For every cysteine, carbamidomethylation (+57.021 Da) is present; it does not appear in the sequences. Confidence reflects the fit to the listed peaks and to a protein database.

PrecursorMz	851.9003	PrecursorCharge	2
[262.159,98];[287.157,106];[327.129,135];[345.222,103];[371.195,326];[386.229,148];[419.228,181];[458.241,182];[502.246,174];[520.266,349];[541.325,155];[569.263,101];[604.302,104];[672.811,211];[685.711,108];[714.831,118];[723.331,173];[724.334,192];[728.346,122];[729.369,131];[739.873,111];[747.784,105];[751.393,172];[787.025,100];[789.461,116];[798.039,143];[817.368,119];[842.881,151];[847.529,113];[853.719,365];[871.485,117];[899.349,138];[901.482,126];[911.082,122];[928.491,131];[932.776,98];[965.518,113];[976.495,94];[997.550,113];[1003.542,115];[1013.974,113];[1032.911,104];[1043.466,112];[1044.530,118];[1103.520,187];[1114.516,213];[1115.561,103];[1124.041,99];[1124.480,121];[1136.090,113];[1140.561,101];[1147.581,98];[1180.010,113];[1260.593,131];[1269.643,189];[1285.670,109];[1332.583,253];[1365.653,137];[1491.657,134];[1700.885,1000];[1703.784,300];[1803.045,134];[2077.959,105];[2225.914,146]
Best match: AWLSMANDFFTSANK
Confidence in the match: 0.99
Modifications: none; Chemical formula: C77H111N19O23S; Calculated mass: 1701.7821 Da; Bonds covered: 7 of 14; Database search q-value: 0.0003; Protein's organism: Mus musculus; Neutral mass: 1701.786 Da; Order not shown by the fragments: A1-W2, N7-F10, S12-K15
What each peak is:
[262.159,98] "unknown";[287.157,106] "unknown";[327.129,135] "unknown";[345.222,103] "unknown";[371.195,326] "unknown";[386.229,148] "unknown";[419.228,181] "y4";[458.241,182] "b4";[502.246,174] "unknown";[520.266,349] "y5";[541.325,155] "unknown";[569.263,101] "unknown";[604.302,104] "unknown";[672.811,211] "unknown";[685.711,108] "unknown";[714.831,118] "y13-NH3^2";[723.331,173] "y13^2";[724.334,192] "unknown";[728.346,122] "unknown";[729.369,131] "unknown";[739.873,111] "unknown";[747.784,105] "unknown";[751.393,172] "unknown";[787.025,100] "unknown";[789.461,116] "unknown";[798.039,143] "unknown";[817.368,119] "unknown";[842.881,151] "precursor-H2O^2";[847.529,113] "unknown";[853.719,365] "unknown";[871.485,117] "unknown";[899.349,138] "unknown";[901.482,126] "unknown";[911.082,122] "unknown";[928.491,131] "unknown";[932.776,98] "unknown";[965.518,113] "unknown";[976.495,94] "unknown";[997.550,113] "unknown";[1003.542,115] "unknown";[1013.974,113] "unknown";[1032.911,104] "unknown";[1043.466,112] "y9";[1044.530,118] "unknown";[1103.520,187] "unknown";[1114.516,213] "y10";[1115.561,103] "unknown";[1124.041,99] "unknown";[1124.480,121] "unknown";[1136.090,113] "unknown";[1140.561,101] "unknown";[1147.581,98] "unknown";[1180.010,113] "unknown";[1260.593,131] "unknown";[1269.643,189] "unknown";[1285.670,109] "unknown";[1332.583,253] "y12";[1365.653,137] "unknown";[1491.657,134] "unknown";[1700.885,1000] "unknown";[1703.784,300] "unknown";[1803.045,134] "unknown";[2077.959,105] "unknown";[2225.914,146] "unknown"

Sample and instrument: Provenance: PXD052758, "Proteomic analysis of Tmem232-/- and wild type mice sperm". The material is from Mus musculus. Sample details: material: sperm from caudal epididymis; time: 8 weeks old; multiplexed genotypes: Tmem232 knockout and wild type. The protein sample was treated with trypsin for digestion. Instrument: timsTOF Pro. These are deconvoluted peaks, so an ion of higher charge, the precursor included, can appear at its 1+ m/z.